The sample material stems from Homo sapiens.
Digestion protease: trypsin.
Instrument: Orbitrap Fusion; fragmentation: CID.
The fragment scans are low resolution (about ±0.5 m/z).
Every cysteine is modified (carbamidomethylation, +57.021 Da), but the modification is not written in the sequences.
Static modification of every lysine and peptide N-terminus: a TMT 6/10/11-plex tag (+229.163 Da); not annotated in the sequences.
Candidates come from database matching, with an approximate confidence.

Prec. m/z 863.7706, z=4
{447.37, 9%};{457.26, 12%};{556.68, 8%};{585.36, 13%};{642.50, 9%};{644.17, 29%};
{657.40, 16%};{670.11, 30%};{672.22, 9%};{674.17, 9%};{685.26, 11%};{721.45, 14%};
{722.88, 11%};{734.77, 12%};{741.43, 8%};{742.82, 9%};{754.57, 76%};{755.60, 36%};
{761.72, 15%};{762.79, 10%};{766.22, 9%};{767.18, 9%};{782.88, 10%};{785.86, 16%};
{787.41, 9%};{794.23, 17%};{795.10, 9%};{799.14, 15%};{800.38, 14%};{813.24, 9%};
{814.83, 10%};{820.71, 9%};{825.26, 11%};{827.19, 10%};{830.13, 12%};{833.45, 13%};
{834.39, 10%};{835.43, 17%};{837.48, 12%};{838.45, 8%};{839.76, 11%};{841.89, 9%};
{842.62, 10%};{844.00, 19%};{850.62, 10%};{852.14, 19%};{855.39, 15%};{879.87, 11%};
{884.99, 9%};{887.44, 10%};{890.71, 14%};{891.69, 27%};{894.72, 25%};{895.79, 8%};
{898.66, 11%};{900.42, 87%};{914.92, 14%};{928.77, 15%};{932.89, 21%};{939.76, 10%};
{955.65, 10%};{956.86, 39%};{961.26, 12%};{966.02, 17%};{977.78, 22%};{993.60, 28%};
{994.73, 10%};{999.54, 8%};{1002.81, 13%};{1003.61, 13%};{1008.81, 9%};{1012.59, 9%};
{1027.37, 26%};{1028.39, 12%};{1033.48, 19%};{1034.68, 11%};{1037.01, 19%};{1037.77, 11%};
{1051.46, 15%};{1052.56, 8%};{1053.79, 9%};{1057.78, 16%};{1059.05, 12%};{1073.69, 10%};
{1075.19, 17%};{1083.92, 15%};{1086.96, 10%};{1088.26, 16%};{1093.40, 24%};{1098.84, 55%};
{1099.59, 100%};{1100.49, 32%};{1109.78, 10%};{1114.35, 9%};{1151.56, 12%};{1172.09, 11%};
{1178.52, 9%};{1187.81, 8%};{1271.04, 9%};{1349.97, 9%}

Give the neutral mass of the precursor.
The neutral mass is 3451.053 Da, from (m/z − 1.00728) × 4.

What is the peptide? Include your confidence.
NLQSQSSVNVIVKEEINKPPIAK
Match confidence: 99%

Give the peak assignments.
900.42 b18(3+), 754.57 y5, 956.86 y20(3+), 755.60 y5+i, 670.11 y8(2+), 1027.37 y12(2+), 977.78 y11(2+), 657.40 y4, 1057.78 b15(2+), 1083.92 y13(2+), 928.77 b13(2+), 585.36 b3, 457.26 b2, 887.44 b6, 1073.69 b8, 447.37 y2, 1114.35 b16(2+), 1349.97 b18(2+)

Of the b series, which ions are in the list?
b2, b3, b6, b8, b13, b15, b16 and b18.

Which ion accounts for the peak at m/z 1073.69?
m/z 1073.69 is due to b8, that is, the first 8 residues (NLQSQSSV), charge 1+.

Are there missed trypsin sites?
1 left uncut: after K13.

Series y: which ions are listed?
y2, y4, y5, y8, y11, y12, y13 and y20.